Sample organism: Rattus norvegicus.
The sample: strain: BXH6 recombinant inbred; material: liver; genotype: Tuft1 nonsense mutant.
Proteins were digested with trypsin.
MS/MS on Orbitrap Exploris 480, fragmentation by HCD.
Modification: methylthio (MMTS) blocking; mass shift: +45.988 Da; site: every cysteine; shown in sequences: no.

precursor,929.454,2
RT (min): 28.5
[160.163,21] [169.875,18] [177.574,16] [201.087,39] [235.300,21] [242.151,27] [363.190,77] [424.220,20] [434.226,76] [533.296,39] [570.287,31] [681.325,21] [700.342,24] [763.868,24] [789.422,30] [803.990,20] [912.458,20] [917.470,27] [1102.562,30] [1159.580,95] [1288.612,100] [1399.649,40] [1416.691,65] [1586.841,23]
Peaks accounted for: y3+ at 363.190, y4+ at 434.226, y5+ at 533.296, y7+ at 789.422, y8+ at 917.470, y10+ at 1102.562, y11+ at 1159.580, y12+ at 1288.612, y13+ at 1416.691, b2+ at 201.087, b5+ at 570.287, y13-NH3+ at 1399.649, y13-NH3++ at 700.342, y14-H2O++ at 763.868, b4-H2O+ at 424.220, b6-H2O+ at 681.325, internal-LQ at 242.151
Assignment: EALQQEGGQQQQVASEK (confidence 99%)
Chemical formula: C75H124N24O31; Monoisotopic mass: 1856.8864 Da; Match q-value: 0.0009; Species: Rattus norvegicus; Observed mass: 1856.893 Da; Stretches of unproven order: E1-A2, L3-Q4, G8-Q9, S15-K17